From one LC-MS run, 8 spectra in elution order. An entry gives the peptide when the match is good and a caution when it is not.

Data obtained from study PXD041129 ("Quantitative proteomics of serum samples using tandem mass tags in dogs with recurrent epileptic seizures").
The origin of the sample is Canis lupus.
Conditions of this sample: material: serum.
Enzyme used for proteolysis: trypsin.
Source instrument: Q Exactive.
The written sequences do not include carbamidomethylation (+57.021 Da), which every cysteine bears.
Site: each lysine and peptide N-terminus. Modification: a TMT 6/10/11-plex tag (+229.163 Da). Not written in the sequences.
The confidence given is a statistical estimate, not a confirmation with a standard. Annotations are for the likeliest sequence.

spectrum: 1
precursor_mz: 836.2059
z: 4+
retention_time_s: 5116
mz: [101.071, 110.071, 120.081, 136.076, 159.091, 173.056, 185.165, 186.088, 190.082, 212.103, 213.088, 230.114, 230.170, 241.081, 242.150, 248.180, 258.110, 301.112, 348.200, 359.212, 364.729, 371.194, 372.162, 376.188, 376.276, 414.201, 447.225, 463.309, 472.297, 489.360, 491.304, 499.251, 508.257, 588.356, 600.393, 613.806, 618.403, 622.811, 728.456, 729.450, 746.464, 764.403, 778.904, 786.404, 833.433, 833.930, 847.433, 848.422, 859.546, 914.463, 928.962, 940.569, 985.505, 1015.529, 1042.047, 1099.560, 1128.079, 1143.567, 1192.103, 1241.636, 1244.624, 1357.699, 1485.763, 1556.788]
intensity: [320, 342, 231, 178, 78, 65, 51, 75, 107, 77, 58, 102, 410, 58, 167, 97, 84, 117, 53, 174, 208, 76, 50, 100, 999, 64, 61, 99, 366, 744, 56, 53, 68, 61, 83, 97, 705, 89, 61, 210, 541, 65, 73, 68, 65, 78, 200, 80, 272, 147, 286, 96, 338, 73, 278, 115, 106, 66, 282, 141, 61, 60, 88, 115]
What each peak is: 376.276: y1, 489.360: y2, 618.403: y3, 746.464: y4, 859.546: y5, 359.212: b1, 472.297: b2, 786.404: b5, 914.463: b6, 1143.567: b8, 1244.624: b9, 1357.699: b10, 1485.763: b11, 1556.788: b12, 847.433: b13++, 928.962: b14++, 985.505: b15++, 1042.047: b16++, 1099.560: b17++, 1128.079: b18++, 1192.103: b19++, 1241.636: b20++, 600.393: y3-H2O, 728.456: y4-H2O, 364.729: y4-H2O++, 173.056: int N(+0.98)G, 186.088: int GQ, 212.103: int QT-H2O, 230.114: int QT, 242.150: int IQ, 258.110: int QE, 301.112: int N(+0.98)GQ, 371.194: int LQE, 414.201: int LN(+0.98)GQ, 101.071: immonium Q, 110.071: immonium H, 136.076: immonium Y, 230.170: cleaved tag
Proposed peptide: ELPCGQTQTIQAHYILN(+0.98)GQVLQELK with an M+1 precursor
Confidence: very likely
PTMs: deamidation on N17
Chemical formula: C142[13C]8H244N36[15N]2O45S

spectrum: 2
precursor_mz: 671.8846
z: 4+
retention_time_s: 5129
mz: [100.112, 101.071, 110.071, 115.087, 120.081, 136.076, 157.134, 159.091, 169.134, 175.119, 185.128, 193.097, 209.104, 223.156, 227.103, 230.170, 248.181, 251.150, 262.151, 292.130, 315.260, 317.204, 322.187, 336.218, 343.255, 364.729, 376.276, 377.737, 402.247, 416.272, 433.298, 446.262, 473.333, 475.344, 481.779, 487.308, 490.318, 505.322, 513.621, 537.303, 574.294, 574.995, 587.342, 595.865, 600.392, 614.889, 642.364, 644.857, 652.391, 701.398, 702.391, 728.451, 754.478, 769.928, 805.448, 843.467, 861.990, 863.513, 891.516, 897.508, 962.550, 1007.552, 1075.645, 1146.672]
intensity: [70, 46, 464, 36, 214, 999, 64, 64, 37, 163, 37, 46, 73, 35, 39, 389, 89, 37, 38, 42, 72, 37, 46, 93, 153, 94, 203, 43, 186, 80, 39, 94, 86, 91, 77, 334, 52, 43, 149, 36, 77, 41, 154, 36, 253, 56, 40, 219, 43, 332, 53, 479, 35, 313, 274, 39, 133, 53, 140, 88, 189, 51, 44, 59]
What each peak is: 175.119: y1, 402.247: y3, 574.294: y5, 587.342: y8++, 644.857: y9++, 701.398: y10++, 769.928: y11++, 513.621: y11+++, 805.448: y12++, 537.303: y12+++, 861.990: y13++, 574.995: y13+++, 897.508: y14++, 1007.552: y16++, 317.204: b1, 416.272: b2, 487.308: b3, 600.392: b4, 728.451: b6, 891.516: b7, 962.550: b8, 1075.645: b9, 1146.672: b10, 642.364: b11++, 157.134: int AI-CO, 185.128: int AI, 209.104: int AH, 223.156: int HL-CO, 251.150: int HL, 292.130: int AGY, 322.187: int LAH, 110.071: immonium H, 136.076: immonium Y, 230.170: cleaved tag
Proposed peptide: SVAIAGYALAHLDKLEGDNLR
Confidence: near certain
PTMs: only the fixed ones
Chemical formula: C114[13C]8H200N30[15N]2O35
Termini: one end was not made by the enzyme

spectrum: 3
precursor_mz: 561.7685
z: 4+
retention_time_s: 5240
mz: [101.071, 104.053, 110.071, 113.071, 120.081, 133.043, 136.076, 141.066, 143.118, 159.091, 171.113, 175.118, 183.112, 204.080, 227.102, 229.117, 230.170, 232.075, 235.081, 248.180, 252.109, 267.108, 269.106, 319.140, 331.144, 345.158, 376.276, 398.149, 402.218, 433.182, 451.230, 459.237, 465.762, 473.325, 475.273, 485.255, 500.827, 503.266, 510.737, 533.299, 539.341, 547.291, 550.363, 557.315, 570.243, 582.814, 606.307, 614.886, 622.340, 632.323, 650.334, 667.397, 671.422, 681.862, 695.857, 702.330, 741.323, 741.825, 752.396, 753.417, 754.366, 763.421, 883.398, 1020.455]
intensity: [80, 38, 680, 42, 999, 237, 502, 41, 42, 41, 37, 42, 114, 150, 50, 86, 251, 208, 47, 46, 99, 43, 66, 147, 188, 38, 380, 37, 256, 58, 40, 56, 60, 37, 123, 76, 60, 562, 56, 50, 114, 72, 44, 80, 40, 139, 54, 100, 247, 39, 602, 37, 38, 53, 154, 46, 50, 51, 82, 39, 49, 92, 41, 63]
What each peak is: 319.140: y2, 433.182: y3, 570.243: y4, 754.366: y6, 883.398: y7, 1020.455: y8, 510.737: y8++, 741.323: y12++, 402.218: b2, 503.266: b3, 650.334: b4, 763.421: b5, 485.255: b3-H2O, 632.323: b4-H2O, 475.273: a3, 622.340: a4, 143.118: int AV-CO, 171.113: int AV, 204.080: int CA-CO, 232.075: int CA, 252.109: int HN, 267.108: int HE, 269.106: int MH, 331.144: int CAV, 345.158: int ICA, 398.149: int MHE, 451.230: int HEAL, 104.053: immonium M, 110.071: immonium H, 120.081: immonium F, 133.043: immonium C(cam), 136.076: immonium Y, 230.170: cleaved tag, 741.825: y12++ isotope
Proposed peptide: GDTFICAVMHEALHNHY
Confidence: near certain
PTMs: only the fixed ones
Chemical formula: C96[13C]4H147N26[15N]O28S2
Termini: one end was not made by the enzyme

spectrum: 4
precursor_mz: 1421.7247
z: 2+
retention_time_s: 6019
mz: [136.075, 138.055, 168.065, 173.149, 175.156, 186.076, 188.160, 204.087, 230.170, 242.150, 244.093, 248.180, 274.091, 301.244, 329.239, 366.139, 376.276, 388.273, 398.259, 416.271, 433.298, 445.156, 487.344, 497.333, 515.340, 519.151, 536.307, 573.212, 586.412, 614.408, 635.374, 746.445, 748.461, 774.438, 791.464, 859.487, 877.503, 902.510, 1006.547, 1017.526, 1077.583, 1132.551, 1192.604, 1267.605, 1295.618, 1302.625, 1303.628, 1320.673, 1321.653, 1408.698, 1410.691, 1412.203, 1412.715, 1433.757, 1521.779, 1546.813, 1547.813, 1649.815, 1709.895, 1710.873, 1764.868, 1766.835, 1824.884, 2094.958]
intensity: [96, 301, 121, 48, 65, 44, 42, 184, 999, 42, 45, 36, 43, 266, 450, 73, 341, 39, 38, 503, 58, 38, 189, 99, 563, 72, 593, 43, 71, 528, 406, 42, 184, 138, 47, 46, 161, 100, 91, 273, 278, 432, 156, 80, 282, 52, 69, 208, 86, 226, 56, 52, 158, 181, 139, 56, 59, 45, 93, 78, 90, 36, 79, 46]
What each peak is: 376.276: y1, 536.307: y2, 635.374: y3, 748.461: y4, 877.503: y5, 1006.547: y6, 1077.583: y7, 1192.604: y8, 1320.673: y9, 1433.757: y10, 1709.895: y12, 329.239: b1, 416.271: b2, 515.340: b3, 614.408: b4, 774.438: b5, 1017.526: b7, 1132.551: b8, 1295.618: b9, 1408.698: b10, 1521.779: b11, 1764.868: b13, 859.487: y5-H2O, 1303.628: y9-NH3, 398.259: b2-H2O, 497.333: b3-H2O, 301.244: a1, 388.273: a2, 487.344: a3, 586.412: a4, 746.445: a5, 1412.715: parent-NH3++, 242.150: int IQ, 244.093: int QD, 445.156: int DAEE, 519.151: int CQDD, 136.075: immonium Y, 230.170: cleaved tag
Proposed peptide: VSVVCQDDYIIQDAEEIVCK with an M+1 precursor
Confidence: near certain
PTMs: only the fixed ones
Chemical formula: C117[13C]8H203N27[15N]2O41S2

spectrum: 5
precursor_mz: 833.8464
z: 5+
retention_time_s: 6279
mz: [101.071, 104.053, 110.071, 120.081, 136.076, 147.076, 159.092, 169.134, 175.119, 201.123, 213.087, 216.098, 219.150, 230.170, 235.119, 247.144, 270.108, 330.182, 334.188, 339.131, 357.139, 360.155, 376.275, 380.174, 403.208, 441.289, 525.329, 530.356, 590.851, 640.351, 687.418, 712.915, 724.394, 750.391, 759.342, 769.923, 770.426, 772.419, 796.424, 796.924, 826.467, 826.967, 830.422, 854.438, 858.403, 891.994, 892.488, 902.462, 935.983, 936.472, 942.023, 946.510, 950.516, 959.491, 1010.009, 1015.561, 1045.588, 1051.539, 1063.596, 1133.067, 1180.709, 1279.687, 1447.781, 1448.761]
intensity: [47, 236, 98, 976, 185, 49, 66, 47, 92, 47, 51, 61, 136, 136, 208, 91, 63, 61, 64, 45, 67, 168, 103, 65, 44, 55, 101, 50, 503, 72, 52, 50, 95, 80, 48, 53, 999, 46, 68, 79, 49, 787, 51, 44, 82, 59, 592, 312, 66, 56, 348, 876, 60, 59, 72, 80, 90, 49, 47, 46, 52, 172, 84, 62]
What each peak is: 175.119: y1, 750.391: y6, 946.510: y8, 1045.588: y9, 1279.687: y11, 640.351: y11++, 1447.781: y13, 724.394: y13++, 796.424: y15++, 902.462: y17++, 959.491: y18++, 1010.009: y19++, 1133.067: y21++, 441.289: b3++, 525.329: b5++, 1180.709: b6, 590.851: b6++, 712.915: b8++, 770.426: b9++, 826.967: b10++, 201.123: int VT, 213.087: int PD, 216.098: int TN, 219.150: int VF-CO, 235.119: int PH, 247.144: int VF, 270.108: int PDG, 334.188: int PHV, 357.139: int PDGS, 360.155: int PFD, 403.208: int PAPH, 101.071: immonium Q, 104.053: immonium M, 110.071: immonium H, 120.081: immonium F, 136.076: immonium Y, 230.170: cleaved tag, 796.924: y15++ isotope
Proposed peptide: FFKPAMPFDLM(+15.99)VFVTNPDGSPAPHVPVGIQNYR with an M+2 precursor
Confidence: toss-up
Alternative assignments: FFKPAMPFDLMVFVTNP(+15.99)DGSPAPHVPVGIQNYR with an M+2 precursor (long shot)

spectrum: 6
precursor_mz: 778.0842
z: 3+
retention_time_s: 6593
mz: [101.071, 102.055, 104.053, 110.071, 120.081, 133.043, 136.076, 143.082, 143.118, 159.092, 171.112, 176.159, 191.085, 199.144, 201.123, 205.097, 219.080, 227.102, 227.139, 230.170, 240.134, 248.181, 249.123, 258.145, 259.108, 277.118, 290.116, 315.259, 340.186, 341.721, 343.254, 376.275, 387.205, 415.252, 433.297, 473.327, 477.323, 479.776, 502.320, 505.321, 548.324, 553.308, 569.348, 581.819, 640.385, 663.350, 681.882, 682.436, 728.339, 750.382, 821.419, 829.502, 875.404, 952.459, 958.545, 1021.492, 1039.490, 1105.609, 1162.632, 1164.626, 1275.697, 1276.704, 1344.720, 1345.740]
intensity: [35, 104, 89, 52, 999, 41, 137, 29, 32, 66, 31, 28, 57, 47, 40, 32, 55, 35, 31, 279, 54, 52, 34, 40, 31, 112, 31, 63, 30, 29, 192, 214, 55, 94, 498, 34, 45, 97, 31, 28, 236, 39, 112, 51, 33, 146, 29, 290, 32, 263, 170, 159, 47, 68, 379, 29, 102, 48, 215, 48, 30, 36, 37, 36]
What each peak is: 376.275: y1, 433.297: y2, 548.324: y3, 663.350: y4, 750.382: y5, 821.419: y6, 343.254: b1, 569.348: b3, 682.436: b4, 829.502: b5, 958.545: b6, 1105.609: b7, 1162.632: b8, 315.259: a1, 143.118: int GI-CO, 171.112: int GI, 191.085: int M(+15.99)A-CO, 201.123: int IS, 205.097: int FG, 219.080: int M(+15.99)A, 227.102: int PE, 240.134: int GIS-H2O, 249.123: int FE-CO, 258.145: int GIS, 259.108: int FE-H2O, 277.118: int FE, 340.186: int PEI, 102.055: immonium E, 104.053: immonium M, 120.081: immonium F, 230.170: cleaved tag
Proposed peptide: IPEIFEFGISM(+15.99)ASDN(+0.98)GK with an M+2 precursor
Confidence: very likely
PTMs: oxidation on M11 and deamidation on N15
Chemical formula: C99[13C]8H166N20[15N]2O33S

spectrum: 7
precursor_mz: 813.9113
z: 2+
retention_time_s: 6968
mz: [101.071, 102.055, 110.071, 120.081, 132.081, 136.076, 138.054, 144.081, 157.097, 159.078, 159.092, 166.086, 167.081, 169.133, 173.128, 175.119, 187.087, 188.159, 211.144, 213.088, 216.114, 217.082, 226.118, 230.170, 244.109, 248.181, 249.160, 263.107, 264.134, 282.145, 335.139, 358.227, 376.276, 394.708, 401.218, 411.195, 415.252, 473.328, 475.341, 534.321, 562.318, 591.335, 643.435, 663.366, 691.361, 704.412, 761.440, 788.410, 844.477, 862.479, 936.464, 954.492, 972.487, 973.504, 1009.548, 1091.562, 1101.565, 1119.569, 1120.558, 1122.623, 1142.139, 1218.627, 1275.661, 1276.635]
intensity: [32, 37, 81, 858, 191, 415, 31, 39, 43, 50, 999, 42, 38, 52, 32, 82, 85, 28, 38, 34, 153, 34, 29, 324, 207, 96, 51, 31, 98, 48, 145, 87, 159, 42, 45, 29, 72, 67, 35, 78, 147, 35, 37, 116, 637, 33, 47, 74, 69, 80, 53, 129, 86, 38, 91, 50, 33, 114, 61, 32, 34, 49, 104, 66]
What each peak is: 166.086: y1, 936.464: y8, 358.227: b1, 415.252: b2, 562.318: b3, 691.361: b4, 788.410: b5, 972.487: b7, 1119.569: b8, 1218.627: b9, 1275.661: b10, 954.492: b7-H2O, 1101.565: b8-H2O, 534.321: a3, 663.366: a4, 157.097: int VG, 216.114: int GW-CO, 244.109: int GW, 264.134: int PPS-H2O, 282.145: int PPS, 101.071: immonium Q, 102.055: immonium E, 120.081: immonium F, 159.092: immonium W, 230.170: cleaved tag
Proposed peptide: QGFEPPSFVGWF
Confidence: near certain
PTMs: only the fixed ones
Chemical formula: C78[13C]4H108N15[15N]O19
Termini: one end was not made by the enzyme

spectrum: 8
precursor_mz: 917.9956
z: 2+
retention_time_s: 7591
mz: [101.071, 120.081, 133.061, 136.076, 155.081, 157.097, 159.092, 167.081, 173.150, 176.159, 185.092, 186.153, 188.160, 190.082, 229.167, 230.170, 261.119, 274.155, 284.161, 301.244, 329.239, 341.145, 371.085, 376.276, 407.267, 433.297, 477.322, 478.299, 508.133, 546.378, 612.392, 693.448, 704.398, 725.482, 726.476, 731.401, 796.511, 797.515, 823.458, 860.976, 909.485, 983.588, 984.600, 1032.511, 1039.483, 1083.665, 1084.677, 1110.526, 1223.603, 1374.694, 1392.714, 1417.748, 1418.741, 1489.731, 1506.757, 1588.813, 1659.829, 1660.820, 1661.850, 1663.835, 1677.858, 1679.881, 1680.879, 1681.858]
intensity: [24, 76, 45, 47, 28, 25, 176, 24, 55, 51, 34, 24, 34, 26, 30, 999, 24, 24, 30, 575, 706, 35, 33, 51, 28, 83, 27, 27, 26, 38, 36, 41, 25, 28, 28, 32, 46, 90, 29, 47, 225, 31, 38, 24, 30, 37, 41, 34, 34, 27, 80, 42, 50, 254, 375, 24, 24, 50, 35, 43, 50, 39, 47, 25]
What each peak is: 133.061: y1, 190.082: y2, 261.119: y3, 1039.483: y9, 1110.526: y10, 1223.603: y11, 1506.757: y14, 329.239: b1, 612.392: b4, 725.482: b5, 796.511: b6, 1489.731: y14-NH3, 301.244: a1, 909.485: parent-NH3++, 157.097: int PS-CO, 167.081: int PS-H2O, 185.092: int PS, 284.161: int PSV, 101.071: immonium Q, 159.092: immonium W, 230.170: cleaved tag
Proposed peptide: VPSVLAWVQETIAGN, carrying a sodium ion in place of a proton (+21.982 Da) at an undetermined site
Confidence: very likely